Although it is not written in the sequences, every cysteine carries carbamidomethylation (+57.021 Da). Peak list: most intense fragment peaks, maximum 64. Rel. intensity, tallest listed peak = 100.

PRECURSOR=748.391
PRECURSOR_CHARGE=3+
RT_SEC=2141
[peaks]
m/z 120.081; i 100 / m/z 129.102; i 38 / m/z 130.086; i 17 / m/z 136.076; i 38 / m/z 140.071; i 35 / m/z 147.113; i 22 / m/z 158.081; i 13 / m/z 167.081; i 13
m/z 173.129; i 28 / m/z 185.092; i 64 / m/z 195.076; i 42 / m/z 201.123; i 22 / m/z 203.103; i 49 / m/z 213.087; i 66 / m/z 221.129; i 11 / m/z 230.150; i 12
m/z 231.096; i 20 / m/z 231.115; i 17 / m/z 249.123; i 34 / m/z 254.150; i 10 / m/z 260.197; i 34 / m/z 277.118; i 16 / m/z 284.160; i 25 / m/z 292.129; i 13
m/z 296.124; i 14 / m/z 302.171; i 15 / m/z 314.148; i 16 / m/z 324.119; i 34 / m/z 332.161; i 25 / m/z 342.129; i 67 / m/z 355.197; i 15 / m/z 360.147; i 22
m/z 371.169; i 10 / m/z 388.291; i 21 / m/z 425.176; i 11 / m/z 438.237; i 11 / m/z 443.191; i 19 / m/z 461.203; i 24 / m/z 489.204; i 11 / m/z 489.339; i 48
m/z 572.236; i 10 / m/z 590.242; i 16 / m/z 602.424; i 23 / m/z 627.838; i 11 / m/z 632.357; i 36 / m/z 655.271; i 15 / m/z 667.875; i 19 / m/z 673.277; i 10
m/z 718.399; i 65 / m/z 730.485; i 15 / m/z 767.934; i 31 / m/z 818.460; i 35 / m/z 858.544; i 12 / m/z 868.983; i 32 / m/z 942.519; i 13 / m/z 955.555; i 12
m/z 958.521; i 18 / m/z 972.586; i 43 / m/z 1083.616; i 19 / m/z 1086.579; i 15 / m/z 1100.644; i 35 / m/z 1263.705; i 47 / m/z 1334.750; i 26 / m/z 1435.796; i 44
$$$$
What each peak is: y1+ = 147.113 | y2+ = 260.197 | y3+ = 388.291 | y4+ = 489.339 | y5+ = 602.424 | y6+ = 730.485 | y7+ = 858.544 | y8+ = 972.586 | y9+ = 1100.644 | y10+ = 1263.705 | y10++ = 632.357 | y11+ = 1334.750 | y11++ = 667.875 | y12+ = 1435.796 | y12++ = 718.399 | y13++ = 767.934 | y14++ = 818.460 | y15++ = 868.983 | y16++ = 942.519 | b2+ = 231.096 | y1-H2O+ = 129.102 | y1-NH3+ = 130.086 | y8-NH3+ = 955.555 | y9-NH3+ = 1083.616 | b2-H2O+ = 213.087 | b3-H2O+ = 342.129 | b4-H2O+ = 489.204 | b5-H2O+ = 590.242 | a2+ = 203.103 | internal TV-CO = 173.129 | internal TV = 201.123 | internal FT-CO = 221.129 | internal TK = 230.150 | internal FT-H2O = 231.115 | internal FT = 249.123 | internal EF = 277.118 | internal TTV-H2O = 284.160 | internal YQ = 292.129 | internal TTV = 302.171 | internal QNQ = 371.169 | imm(F) = 120.081 | imm(Y) = 136.076
Top candidate: ETEFTTVTAYQNQQITKLK
Probability: 0.99
Mods: none | Calculated mass: 2242.1481 Da | Bonds covered: 17 of 18 | Neutral mass: 2242.151 Da | Order not shown by the fragments: E1-T2

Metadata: The sample: run type: standard. Fragmentation | HCD. The sample consists of synthetic peptides.